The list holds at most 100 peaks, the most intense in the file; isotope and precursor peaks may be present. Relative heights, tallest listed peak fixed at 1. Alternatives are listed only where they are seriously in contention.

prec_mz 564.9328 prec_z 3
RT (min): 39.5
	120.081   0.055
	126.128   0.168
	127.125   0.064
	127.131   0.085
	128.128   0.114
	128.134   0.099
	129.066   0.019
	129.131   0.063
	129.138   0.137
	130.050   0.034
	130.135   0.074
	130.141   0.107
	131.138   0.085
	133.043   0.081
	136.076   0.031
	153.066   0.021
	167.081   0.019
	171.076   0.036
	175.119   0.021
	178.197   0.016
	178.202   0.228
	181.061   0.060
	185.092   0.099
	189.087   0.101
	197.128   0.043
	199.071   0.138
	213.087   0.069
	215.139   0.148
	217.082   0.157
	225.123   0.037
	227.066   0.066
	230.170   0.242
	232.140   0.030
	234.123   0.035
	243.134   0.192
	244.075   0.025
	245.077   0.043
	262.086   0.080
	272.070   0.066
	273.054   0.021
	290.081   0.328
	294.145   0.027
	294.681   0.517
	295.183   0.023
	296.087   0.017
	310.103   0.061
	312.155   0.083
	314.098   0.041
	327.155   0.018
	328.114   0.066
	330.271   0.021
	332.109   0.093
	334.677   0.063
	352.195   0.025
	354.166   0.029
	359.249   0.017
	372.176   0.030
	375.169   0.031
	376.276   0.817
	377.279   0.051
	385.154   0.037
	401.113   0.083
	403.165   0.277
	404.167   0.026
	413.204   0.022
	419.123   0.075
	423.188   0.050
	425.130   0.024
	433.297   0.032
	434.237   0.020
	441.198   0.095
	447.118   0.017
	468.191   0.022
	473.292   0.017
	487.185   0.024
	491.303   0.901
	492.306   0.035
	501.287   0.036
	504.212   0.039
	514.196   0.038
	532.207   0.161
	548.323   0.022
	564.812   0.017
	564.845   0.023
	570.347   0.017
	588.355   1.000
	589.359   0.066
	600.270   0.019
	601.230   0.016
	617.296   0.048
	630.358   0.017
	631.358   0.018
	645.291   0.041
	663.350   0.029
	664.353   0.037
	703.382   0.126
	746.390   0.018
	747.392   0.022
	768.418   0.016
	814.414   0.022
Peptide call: LEC(cam)ELESEDPDK(tmt)
Certainty: secure
Close rivals: n/a
Molecular formula: C67[13C]4H114N15[15N]O29S
Calculated mass: 1691.7763 Da
Share of listed intensity explained: 83%
Source protein: Transport and Golgi organization protein 1 homolog (Mia3, Q8BI84)
Observed mass: 1691.777 Da
Marked peaks:
y1 +K(tmt): 376.28
y2 +D: 491.30
y3 +P: 588.36
y3^2: 294.68
y4 +D: 703.38
y4^2: 352.20
b2 +LE: 243.13
b3 +C(cam): 403.17
b4 +E: 532.21
b5 +L: 645.29
y1-NH3: 359.25
y2-H2O: 473.29
y3-H2O: 570.35
y5-H2O: 814.41
b2-H2O: 225.12
b3-H2O: 385.15
b4-H2O: 514.20
a2: 215.14
a3: 375.17
a4: 504.21
a5: 617.30
int DP-CO: 185.09
int ES-CO: 189.09
int ES-H2O: 199.07
int DP: 213.09
int ES: 217.08
int ED-H2O: 227.07
int ED: 245.08
int EC(cam)-CO: 262.09
int EC(cam)-H2O: 272.07
int EC(cam): 290.08
int SED-H2O: 314.10
int DPD: 328.11
int SED: 332.11
int ELE-H2O: 354.17
int ELE: 372.18
int EC(cam)E-H2O: 401.11
int EC(cam)E: 419.12
Imm-C(cam): 133.04
cleaved tag: 230.17
tag reporter: 126.13
tag reporter: 127.13
tag reporter: 127.13
tag reporter: 128.13
tag reporter: 128.13
tag reporter: 129.13
tag reporter: 129.14
tag reporter: 130.14
tag reporter: 130.14
tag reporter: 131.14
y3^2 13C: 295.18
y1 13C: 377.28
b3 13C: 404.17
y2 13C: 492.31
y3 13C: 589.36

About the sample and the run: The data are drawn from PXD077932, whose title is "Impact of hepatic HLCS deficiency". The origin of the sample is Mus musculus. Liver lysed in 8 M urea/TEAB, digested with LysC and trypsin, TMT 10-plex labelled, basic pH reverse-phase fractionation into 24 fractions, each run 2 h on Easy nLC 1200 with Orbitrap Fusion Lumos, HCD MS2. Experimental condition: run type: fraction series; material: liver; genotype: Hlcs floxed; time: 24 h fasted; tmt mix: eGFP-injected control and iCre-injected Hlcs liver knockout; fraction: 12. The protease used was trypsin. Measured on Orbitrap Fusion Lumos (HCD).